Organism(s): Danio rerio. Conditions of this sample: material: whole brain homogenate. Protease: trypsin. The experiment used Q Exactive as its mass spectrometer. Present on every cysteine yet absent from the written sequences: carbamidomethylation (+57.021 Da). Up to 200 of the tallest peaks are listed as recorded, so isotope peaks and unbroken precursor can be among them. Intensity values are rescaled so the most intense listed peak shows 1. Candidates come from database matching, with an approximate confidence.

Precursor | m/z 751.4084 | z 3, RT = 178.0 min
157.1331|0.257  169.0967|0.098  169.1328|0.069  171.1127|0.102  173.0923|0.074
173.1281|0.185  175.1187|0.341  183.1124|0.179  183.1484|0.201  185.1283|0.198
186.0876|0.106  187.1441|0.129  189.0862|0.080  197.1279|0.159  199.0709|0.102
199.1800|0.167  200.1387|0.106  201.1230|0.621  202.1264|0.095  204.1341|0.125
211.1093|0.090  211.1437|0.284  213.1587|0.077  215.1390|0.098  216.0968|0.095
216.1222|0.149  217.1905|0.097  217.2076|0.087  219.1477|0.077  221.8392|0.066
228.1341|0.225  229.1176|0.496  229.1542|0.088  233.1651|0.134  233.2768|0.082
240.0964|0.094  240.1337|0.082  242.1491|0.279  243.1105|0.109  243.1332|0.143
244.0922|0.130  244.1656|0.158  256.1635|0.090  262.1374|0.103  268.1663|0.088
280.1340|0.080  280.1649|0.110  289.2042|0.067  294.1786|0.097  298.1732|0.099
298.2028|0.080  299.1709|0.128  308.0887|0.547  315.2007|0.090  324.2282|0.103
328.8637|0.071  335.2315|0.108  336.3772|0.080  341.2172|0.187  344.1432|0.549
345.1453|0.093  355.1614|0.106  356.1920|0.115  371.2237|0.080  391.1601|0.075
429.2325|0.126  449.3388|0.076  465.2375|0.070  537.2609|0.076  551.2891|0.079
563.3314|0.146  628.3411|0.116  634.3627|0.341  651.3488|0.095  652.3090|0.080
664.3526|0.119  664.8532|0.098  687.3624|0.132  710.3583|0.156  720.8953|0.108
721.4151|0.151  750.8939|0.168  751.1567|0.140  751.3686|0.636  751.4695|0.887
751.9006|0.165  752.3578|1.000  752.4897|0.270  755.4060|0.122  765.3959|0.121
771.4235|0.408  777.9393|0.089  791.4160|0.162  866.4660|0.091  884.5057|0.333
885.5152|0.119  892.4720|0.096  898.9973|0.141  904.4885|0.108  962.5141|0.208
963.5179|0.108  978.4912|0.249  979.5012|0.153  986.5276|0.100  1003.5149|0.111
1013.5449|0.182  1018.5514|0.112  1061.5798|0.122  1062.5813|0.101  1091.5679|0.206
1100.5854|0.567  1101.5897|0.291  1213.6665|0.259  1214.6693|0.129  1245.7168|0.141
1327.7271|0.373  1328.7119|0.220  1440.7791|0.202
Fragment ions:
y1 +R 175.12
y4 +FQL 563.33
y5 +A 634.36
y6 +H 771.42
y7 +L 884.51
y8 +E 1013.54
y9 +S 1100.59
y10 +L 1213.67
y11 +N 1327.73
y11²⁺ 664.35
y12 +L 1440.78
y12²⁺ 720.90
b2 +ID 229.12
b3 +D 344.14
b2-H2O 211.11
a2 201.12
int AGL 242.15
int LNA 299.17
int LLN 341.22
int LNAG 356.19
a2 iso1 202.13
b3 iso1 345.15
y11²⁺ iso1 664.85
y7 iso1 885.52
y9 iso1 1101.59
y10 iso1 1214.67
Best candidate: IDDLNAGLLNLSELHAFQLR [0.99]
PTMs: none
Matched intensity: 32%
Backbone bonds with an ion: 12 of 19
From protein: Embryonic alpha globin e1 (hbae1.1, Q7ZT21)
Protein positions: 75-94
Measured neutral mass: 2251.203 Da
Order not shown by the fragments: I1-D2, L4-L8, F17-L19